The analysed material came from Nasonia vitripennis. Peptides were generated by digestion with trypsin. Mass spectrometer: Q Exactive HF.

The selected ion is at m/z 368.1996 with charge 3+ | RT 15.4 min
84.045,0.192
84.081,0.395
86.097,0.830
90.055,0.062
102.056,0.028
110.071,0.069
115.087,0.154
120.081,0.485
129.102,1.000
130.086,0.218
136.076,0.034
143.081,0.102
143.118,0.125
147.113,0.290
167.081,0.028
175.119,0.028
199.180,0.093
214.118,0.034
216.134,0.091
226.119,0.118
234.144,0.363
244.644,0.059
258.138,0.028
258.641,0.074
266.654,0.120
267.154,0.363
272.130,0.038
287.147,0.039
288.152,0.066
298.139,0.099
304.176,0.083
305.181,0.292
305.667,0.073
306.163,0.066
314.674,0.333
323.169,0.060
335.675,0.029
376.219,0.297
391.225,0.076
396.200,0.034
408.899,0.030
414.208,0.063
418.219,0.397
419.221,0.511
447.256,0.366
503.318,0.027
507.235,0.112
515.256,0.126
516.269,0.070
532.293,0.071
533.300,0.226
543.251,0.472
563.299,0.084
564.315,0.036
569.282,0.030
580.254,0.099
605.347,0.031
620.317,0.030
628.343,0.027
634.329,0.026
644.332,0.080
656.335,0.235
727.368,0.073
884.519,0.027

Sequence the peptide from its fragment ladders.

Given a precursor m/z of 368.1996 and a charge of 3+, the neutral mass equals 1101.577 Da.

Start at 19.018 (water plus a proton) and follow the y series from the C-terminus:
y1 147.113: +128.095 = K
y2 234.144: +87.031 = S
y3 305.181: +71.037 = A
y4 376.219: +71.038 = A
y5 447.256: +71.037 = A
MH+ minus the last y ion: 655.33 = a gap (residues unknown)

Reading the b ions from the N-terminus, with a proton (1.007) as the start:
b2 143.081: +142.074 = a mass that would fit A + A
b4 414.208: +271.127 = maybe D + R; order not shown
b5 543.251: +129.043 = E
b6 656.335: +113.084 = L/I
b7 727.368: +71.033 = A

What the steps support is [142.074 Da][271.127 Da]ELAAASK; they leave the rest open. L = Leu or Ile.

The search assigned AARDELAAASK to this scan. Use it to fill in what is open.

142.074 = AA (calculated 142.074)
271.127 = RD (calculated 271.128)
Calculated mass 1101.578 Da; observed 1101.577 Da.

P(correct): 99%
Annotated peaks:
  147.113 y1
  234.144 y2
  305.181 y3
  376.219 y4
  447.256 y5
  516.269 y10^2
  143.081 b2
  414.208 b4
  543.251 b5
  272.130 b5^2
  656.335 b6
  727.368 b7
  129.102 y1-H2O
  130.086 y1-NH3
  216.134 y2-H2O
  288.152 y3-NH3
  396.200 b4-H2O
  115.087 a2
  515.256 a5
  628.343 a6
  214.118 internal AAA
  84.045 immonium E-H2O
  84.081 immonium K-NH3
  86.097 immonium L/I
  102.056 immonium E